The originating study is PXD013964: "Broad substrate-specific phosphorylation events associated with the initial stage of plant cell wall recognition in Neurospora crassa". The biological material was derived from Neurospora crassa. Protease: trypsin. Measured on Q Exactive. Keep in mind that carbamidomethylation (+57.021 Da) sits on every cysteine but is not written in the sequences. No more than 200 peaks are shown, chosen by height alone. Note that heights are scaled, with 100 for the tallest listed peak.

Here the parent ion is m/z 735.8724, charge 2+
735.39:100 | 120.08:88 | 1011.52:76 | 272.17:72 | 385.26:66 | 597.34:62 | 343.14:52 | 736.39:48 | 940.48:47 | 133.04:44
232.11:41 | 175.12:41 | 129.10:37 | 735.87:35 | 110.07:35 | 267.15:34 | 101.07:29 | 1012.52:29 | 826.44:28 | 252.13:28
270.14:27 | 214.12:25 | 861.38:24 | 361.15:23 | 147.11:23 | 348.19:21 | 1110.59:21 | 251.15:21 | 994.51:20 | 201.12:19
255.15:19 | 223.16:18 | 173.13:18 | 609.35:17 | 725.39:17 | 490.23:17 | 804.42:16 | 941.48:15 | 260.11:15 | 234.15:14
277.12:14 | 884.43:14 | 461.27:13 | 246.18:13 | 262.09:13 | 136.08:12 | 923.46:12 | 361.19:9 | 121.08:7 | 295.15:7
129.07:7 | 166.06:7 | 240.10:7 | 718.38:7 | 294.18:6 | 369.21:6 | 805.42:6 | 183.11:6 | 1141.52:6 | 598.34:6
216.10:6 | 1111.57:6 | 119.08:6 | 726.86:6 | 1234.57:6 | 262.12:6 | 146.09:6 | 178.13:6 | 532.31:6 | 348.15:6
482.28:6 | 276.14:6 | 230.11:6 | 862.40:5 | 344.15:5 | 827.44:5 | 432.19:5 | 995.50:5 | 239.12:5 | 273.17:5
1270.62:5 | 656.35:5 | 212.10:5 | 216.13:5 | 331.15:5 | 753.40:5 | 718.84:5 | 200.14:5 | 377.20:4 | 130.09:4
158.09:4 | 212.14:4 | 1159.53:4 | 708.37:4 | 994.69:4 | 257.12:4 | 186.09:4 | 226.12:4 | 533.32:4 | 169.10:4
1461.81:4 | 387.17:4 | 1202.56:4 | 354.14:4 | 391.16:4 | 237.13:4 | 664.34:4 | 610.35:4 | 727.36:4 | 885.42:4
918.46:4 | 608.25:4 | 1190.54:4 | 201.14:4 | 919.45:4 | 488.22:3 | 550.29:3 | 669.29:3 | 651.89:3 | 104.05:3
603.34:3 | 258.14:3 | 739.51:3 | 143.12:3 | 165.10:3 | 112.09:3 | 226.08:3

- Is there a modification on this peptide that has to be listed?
  Nope.

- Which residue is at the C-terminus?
  Arginine [R].

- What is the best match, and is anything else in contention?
  * VTCVANTQPDIPR 99%

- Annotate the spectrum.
  175.12 = y1+ | 272.17 = y2+ | 385.26 = y3+ | 597.34 = y5+ | 725.39 = y6+ | 826.44 = y7+ | 940.48 = y8+ | 1011.52 = y9+ | 1110.59 = y10+ | 1270.62 = y11+ | 201.12 = b2+ | 361.15 = b3+ | 158.09 = y1-NH3+ | 255.15 = y2-NH3+ | 482.28 = y4-H2O+ | 708.37 = y6-NH3+ | 923.46 = y8-NH3+ | 183.11 = b2-H2O+ | 343.14 = b3-H2O+ | 173.13 = a2+ | 735.87 = p++ | 186.09 = internal AN | 212.10 = internal TQ-H2O | 216.10 = internal NT | 226.12 = internal QP | 230.11 = internal TQ | 232.11 = internal CV-CO | 260.11 = internal CV | 262.09 = internal TC | 344.15 = internal NTQ | 432.19 = internal TCVA | 101.07 = imm. Q | 112.09 = imm. R-NH3 | 133.04 = imm. C(cam) | 273.17 = y2+ iso1 | 598.34 = y5+ iso1 | 827.44 = y7+ iso1 | 941.48 = y8+ iso1

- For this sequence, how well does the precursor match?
  Expected m/z 735.8721; deviation +0.4 ppm.

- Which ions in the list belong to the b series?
  b2 and b3.

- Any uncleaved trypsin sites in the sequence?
  No.

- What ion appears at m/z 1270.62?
  The peak at m/z 1270.62 belongs to y11+, i.e. the last 11 residues (CVANTQPDIPR), charge 1+.